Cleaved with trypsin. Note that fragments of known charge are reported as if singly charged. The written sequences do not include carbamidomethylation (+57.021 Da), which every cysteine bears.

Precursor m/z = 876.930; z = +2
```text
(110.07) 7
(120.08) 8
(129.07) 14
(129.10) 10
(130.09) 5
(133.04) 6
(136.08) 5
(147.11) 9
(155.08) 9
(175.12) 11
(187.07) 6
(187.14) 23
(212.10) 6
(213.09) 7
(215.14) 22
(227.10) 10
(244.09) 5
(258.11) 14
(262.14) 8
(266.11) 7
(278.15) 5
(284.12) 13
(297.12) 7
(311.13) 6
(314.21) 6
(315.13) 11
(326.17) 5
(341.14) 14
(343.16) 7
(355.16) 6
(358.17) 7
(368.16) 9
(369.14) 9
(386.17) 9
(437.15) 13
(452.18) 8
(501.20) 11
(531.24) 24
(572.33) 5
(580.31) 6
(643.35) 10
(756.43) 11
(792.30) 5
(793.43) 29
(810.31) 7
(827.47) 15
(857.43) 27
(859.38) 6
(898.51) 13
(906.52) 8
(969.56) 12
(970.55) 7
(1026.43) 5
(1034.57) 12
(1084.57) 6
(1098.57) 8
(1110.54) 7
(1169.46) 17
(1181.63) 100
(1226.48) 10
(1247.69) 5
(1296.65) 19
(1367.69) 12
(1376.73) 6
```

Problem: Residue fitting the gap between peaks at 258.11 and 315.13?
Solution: gap=57.02; residue=glycine (G); residue mass=57.02

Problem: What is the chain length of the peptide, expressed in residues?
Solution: A total of 20 residues.

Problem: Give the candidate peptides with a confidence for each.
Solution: GAEGAADPDAAALAAATGPR (99%)

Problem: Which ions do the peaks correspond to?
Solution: {"175.12": "y1+", "643.35": "y7+", "756.43": "y8+", "827.47": "y9+", "898.51": "y10+", "1084.57": "y12+", "1181.63": "y13+", "1296.65": "y14+", "1367.69": "y15+", "129.07": "b2+", "258.11": "b3+", "315.13": "b4+", "386.17": "b5+", "297.12": "b4-H2O+", "368.16": "b5-H2O+", "358.17": "a5+", "284.12": "int. ADP", "355.16": "int. AADP"}

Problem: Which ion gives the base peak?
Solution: m/z 1181.63 is due to y13+, that is, the last 13 residues (PDAAALAAATGPR), charge 1+.